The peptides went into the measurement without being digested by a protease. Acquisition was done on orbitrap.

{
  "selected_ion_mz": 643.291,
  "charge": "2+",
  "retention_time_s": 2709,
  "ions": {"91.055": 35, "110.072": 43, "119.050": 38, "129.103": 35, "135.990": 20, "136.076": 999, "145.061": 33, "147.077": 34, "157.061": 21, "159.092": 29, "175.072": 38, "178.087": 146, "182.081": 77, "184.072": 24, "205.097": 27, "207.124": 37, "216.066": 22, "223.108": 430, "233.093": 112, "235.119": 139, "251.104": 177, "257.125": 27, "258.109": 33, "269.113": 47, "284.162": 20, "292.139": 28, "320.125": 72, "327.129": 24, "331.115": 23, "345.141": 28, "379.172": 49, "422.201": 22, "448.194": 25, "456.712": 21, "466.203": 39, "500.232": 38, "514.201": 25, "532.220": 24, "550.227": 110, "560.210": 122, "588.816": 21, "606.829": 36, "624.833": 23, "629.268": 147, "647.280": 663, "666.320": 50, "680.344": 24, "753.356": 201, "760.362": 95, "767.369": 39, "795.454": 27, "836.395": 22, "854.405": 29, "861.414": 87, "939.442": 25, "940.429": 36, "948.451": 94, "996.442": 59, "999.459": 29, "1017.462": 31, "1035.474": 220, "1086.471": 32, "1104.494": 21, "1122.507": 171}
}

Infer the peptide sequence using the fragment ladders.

The neutral mass is 1284.567 Da for the 2+ precursor at m/z 643.291.

We read the y series from the C-terminus, starting from water plus a proton (19.018):
y1 182.081: +163.063 = Y
y2 269.113: +87.032 = S
y ion 550.227: +281.114 = a stretch of undetermined residues
y ion 647.280: +97.053 = P
y ion 760.362: +113.082 = L/I
y ion 861.414: +101.052 = T
y ion 948.451: +87.037 = S
y ion 1035.474: +87.023 = S
y ion 1122.507: +87.033 = S
Last y ion to whole peptide (MH+): 163.07 = Y

The b series is read from the N-terminus and starts from a proton (1.007):
b2 251.104: +250.097 = a gap, perhaps C + F, or S + Y
b ion 1017.462: +766.358 = a stretch of undetermined residues
b ion 1104.494: +87.032 = S
How far from the last b ion to MH+ minus water? 163.07 = Y

Together the steps give YSSSTLP<281.114>SY, with each open stretch written as its mass. Mass does not tell L from I, so L stands for either.

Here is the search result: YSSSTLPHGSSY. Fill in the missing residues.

281.114 Da is HGS, whose residues add up to 281.112.
Whole peptide: calculated 1284.562 Da, measured 1284.567.

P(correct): 0.99
Assignments:
ion	m/z
Imm-H	110.072
Imm-Y	136.076
internal-GS	145.061
internal-SS-28	147.077
internal-SS-18	157.061
internal-SS	175.072
y1	182.081
internal-PH-28	207.124
a2	223.108
b2-18	233.093
internal-PH	235.119
b2	251.104
y2	269.113
internal-PHG	292.139
b3-18	320.125
internal-PHGS	379.172
y8-18^2	422.201
b9-18^2	456.712
internal-PHGSS	466.203
b10-18^2	500.232
y5-18	532.220
y5	550.227
y6-18	629.268
y6	647.280
y7	760.362
y8	861.414
y9	948.451
b10-18	999.459
b10	1017.462
y10	1035.474
b11	1104.494
y11	1122.507